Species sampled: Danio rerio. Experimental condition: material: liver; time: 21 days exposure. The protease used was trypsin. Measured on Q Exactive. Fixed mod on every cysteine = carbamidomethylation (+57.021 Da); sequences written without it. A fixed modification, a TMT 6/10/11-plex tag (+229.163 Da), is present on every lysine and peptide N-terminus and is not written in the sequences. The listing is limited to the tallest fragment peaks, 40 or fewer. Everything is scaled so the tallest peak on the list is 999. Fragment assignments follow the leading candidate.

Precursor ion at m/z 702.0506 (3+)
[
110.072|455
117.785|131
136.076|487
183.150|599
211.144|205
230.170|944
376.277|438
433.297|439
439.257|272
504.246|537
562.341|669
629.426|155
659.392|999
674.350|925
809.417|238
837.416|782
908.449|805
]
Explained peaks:
| m/z | ion |
|---|---|
| 376.277 | y_1 |
| 433.297 | y_2 |
| 562.341 | y_3 |
| 659.392 | y_4 |
| 504.246 | b_2 |
| 674.350 | b_4 |
| 837.416 | b_5 |
| 908.449 | b_6 |
| 809.417 | a_5 |
| 183.150 | int PI-28 |
| 211.144 | int PI |
| 439.257 | int PILD |
| 136.076 | Y immonium |
| 230.170 | cleaved tag |
Leading candidate: CNIGYAPILDVPEGK
How sure: 99%
Other possibilities: nothing close
Modified residues: only the fixed ones
Formula: C89[13C]8H156N20[15N]2O27S
Share of listed intensity explained: 92%
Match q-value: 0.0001
From protein: Mucin-5B (muc2.1, A0AC58IXE6)
Organism: Danio rerio
Residues the ladder does not order: C1-N2, I3-G4, P7-V11